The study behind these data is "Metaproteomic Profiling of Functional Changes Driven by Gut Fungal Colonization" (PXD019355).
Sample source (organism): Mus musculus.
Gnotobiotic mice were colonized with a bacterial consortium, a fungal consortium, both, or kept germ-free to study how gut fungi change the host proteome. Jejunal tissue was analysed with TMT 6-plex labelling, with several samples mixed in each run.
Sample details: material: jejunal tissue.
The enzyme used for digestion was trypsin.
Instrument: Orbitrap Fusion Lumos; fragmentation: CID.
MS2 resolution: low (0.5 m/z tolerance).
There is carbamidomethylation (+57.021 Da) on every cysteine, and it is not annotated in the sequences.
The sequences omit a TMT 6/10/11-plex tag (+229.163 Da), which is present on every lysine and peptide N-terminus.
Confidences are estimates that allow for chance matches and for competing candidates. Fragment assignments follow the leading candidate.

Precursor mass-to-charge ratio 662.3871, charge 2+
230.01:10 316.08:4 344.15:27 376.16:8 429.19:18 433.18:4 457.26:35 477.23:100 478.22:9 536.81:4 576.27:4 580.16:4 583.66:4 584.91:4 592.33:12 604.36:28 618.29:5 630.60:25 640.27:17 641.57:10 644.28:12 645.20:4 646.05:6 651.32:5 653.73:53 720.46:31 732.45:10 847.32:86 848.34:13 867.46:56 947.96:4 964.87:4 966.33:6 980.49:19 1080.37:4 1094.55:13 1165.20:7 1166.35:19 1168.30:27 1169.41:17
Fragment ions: 376.16 [y1+], 477.23 [y2+], 592.33 [y3+], 720.46 [y5+], 867.46 [y6+], 980.49 [y7+], 344.15 [b1+], 457.26 [b2+], 604.36 [b3+], 732.45 [b5+], 847.32 [b6+], 644.28 [b4-NH3+], 316.08 [a1+], 429.19 [a2+], 576.27 [a3+], 653.73 [p-H2O++], 478.22 [y2+ isotope], 645.20 [b4-NH3+ isotope], 848.34 [b6+ isotope]
Plausible peptides:
1. NIFGADTK, 99%
Mods: only the fixed ones; Formula: C54[13C]8H100N12[15N]2O17; Calculated monoisotopic mass: 1322.7600 Da; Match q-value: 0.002; Protein: Mucin-13 (Muc13, P19467); Protein's organism: Mus musculus; Observed mass: 1322.760 Da; Peptide ends: one end was not made by the enzyme